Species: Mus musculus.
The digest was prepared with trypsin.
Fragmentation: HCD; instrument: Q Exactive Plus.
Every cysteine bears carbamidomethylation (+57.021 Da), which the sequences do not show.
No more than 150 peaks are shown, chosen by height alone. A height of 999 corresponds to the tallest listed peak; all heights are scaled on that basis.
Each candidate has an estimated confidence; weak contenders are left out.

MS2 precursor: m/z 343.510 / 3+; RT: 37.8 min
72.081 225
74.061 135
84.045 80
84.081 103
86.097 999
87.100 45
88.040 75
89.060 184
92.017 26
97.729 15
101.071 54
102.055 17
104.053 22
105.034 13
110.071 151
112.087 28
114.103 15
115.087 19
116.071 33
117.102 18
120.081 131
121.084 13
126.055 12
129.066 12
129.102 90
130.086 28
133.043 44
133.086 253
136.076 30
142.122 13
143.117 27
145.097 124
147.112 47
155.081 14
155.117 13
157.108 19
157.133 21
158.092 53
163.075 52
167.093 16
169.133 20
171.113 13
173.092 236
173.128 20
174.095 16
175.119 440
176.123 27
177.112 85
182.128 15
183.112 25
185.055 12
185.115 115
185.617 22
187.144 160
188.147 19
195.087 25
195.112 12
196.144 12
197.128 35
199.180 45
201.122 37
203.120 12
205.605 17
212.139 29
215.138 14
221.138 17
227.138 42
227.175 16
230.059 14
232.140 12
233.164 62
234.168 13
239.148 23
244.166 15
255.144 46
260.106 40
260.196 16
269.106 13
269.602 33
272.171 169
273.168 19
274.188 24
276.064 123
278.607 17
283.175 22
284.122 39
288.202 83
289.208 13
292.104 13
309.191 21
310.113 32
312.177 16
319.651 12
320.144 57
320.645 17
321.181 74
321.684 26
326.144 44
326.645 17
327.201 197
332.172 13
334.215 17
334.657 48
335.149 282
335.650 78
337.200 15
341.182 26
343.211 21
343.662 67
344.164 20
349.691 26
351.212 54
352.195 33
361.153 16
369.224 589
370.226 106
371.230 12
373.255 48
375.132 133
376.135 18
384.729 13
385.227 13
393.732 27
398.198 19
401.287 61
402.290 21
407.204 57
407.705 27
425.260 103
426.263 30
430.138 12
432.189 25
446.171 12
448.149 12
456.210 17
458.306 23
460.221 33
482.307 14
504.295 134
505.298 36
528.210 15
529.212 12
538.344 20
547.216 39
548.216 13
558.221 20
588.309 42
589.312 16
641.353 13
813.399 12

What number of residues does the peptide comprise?
It contains 9 residues.

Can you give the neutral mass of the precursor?
1027.508 Da; that is (m/z − 1.00728) times 3.

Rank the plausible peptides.
TAVCDIPPR
P(correct): 0.99
Next best: -

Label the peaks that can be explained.
| m/z | ion |
|---|---|
| 72.081 | immonium V |
| 74.061 | a1 |
| 86.097 | immonium L/I |
| 87.100 | immonium L/I isotope |
| 88.040 | immonium D |
| 112.087 | immonium R-NH3 |
| 133.043 | immonium C(cam) |
| 143.117 | int AV-CO |
| 145.097 | a2 |
| 155.081 | b2-H2O |
| 157.108 | y1-H2O |
| 158.092 | y1-NH3 |
| 171.113 | int AV |
| 173.092 | b2 |
| 174.095 | b2 isotope |
| 175.119 | y1 |
| 176.123 | y1 isotope |
| 185.115 | y3++ |
| 185.617 | y3++ isotope |
| 195.112 | int PP |
| 244.166 | a3 |
| 255.144 | y2-NH3 |
| 260.106 | int VC |
| 272.171 | y2 |
| 276.064 | int CD |
| 351.212 | y3-H2O |
| 352.195 | y3-NH3 |
| 369.224 | y3 |
| 370.226 | y3 isotope |
| 371.230 | y3 2nd isotope |
| 375.132 | int VCD |
| 376.135 | int VCD isotope |
| 432.189 | b4 |
| 446.171 | int AVCD |
| 482.307 | y4 |
| 547.216 | b5 |
| 548.216 | b5 isotope |
Probable second peptide in the scan: TLDGHMVVR [z=3] - b2 215.138, y2 274.188, y3 373.255, y4 504.295, y5 641.353, y7 813.399